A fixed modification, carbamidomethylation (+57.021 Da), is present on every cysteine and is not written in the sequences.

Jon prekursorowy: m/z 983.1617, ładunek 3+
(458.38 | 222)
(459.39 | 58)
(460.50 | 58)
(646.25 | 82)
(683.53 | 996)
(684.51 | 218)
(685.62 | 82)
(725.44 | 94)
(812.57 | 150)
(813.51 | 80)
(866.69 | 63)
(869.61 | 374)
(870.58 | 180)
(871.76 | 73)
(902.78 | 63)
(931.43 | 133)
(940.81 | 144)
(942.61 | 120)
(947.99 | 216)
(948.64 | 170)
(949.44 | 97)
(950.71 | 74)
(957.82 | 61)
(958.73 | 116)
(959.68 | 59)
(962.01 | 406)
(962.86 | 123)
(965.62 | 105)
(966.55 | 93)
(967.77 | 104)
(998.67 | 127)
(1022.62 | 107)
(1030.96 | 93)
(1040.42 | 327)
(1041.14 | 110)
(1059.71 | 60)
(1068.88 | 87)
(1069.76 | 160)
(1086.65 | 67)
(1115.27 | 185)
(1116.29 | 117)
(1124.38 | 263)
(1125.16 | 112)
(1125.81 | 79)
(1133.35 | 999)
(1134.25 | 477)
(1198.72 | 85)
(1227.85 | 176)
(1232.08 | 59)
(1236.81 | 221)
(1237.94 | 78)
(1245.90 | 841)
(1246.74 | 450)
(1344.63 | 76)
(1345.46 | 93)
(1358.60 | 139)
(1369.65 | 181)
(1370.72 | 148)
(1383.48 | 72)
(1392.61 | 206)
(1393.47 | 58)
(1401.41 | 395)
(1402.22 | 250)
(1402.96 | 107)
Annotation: 458.38: y(4)+, 459.39: y(4)+ iso1, 683.53: y(6)+, 684.51: y(6)+ iso1, 812.57: y(7)+, 813.51: y(7)+ iso1, 866.69: b(17)-H2O++, 869.61: y(8)+, 870.58: y(8)+ iso1, 998.67: y(9)+, 1040.42: b(20)++, 1059.71: b(21)-H2O++, 1068.88: b(21)++, 1069.76: y(10)+, 1124.38: b(22)-H2O++, 1133.35: b(22)++, 1198.72: y(11)+, 1236.81: b(24)-H2O++, 1245.90: b(24)++, 1344.63: b(26)++, 1358.60: y(12)+, 1401.41: b(27)++
Possible peptides:
1. KPQSAVYSTGSSGILLCEAEGEPQPTIK 90%
Molecular formula: C127H207N33O45S
Mass error: -0.4 ppm
Backbone bonds with an ion: 10 of 27
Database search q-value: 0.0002
Source protein: Neural cell adhesion molecule L1-like protein (Chl1, P70232)
Protein's organism: Mus musculus
Measured neutral mass: 2946.463 Da
Residues the ladder does not order: K1-L16, P23-Q24, P25-T26

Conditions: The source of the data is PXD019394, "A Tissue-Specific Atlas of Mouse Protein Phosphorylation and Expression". The sample under study is from Mus musculus. Sample details: run type: fraction series; material: brain; extract: whole proteome, in-gel tryptic digest; fraction: 3. The protein sample was treated with trypsin for digestion. MS/MS on LTQ Orbitrap, fragmentation by CID. Fragments were measured at unit resolution, so match them within 0.5 m/z.